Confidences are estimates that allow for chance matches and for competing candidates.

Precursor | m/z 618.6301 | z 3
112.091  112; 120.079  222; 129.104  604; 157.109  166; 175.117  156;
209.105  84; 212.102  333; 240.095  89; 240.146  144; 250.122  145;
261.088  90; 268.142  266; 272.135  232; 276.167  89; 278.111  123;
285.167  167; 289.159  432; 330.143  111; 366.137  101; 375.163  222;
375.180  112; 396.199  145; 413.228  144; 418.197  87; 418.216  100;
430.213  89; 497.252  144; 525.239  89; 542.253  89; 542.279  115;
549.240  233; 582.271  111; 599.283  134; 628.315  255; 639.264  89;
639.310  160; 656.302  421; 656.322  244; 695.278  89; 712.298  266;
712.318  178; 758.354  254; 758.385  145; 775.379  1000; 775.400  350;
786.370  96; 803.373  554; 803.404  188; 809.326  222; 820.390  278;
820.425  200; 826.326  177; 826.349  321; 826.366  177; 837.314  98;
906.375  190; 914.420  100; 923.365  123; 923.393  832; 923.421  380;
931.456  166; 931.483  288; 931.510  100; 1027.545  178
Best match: RQQEGGFKPNYMENR
Assignment confidence: 0.99
Modified residues: none | Molecular formula: C78H120N26O25S | Monoisotopic mass: 1852.8639 Da | Error: +2.5 ppm | Share of listed intensity explained: 57% | Cleavages seen: 13 of 14 | Taxon: Mus musculus | Order not shown by the fragments: R1-Q2
Identified fragments: y1 175.117, y2 289.159, y3 418.197, y4 549.240, y5 712.298, y6 826.349, y7 923.393, b2 285.167, b3 413.228, b4 542.279, b5 599.283, b6 656.302, b7 803.373, b8 931.483, y2-NH3 272.135, y5-NH3 695.278, y6-NH3 809.326, y7-NH3 906.375, y12-H2O++ 712.318, b2-NH3 268.142, b3-NH3 396.199, b4-NH3 525.239, b5-NH3 582.271, a7 775.379, PN internal 212.102, ME internal 261.088, FK internal 276.167, NY internal 278.111, PNY internal 375.163, F immonium 120.079

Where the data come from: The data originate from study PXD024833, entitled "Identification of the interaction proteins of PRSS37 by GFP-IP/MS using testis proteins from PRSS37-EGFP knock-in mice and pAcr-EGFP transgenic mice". The sample was prepared from Mus musculus. Digested with trypsin. Spectrometer: TripleTOF 5600.